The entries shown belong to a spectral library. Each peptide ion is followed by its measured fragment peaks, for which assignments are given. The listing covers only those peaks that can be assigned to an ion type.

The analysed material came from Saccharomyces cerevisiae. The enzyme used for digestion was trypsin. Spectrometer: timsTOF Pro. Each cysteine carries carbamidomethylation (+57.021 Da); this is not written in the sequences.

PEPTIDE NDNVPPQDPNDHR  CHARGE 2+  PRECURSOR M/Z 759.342
212.07	5	b2-H2O+
312.18	5	y2+
326.11	4	b3-H2O+
327.09	3	b3-NH3+
438.20	4	int(PPQD)
443.19	23	b4+
489.72	4	y8++
541.25	6	y4+
638.30	11	y5+
765.34	6	b7+
881.38	3	y7+
978.45	6	y8+
1075.49	100	y9+
Probability correct: 0.99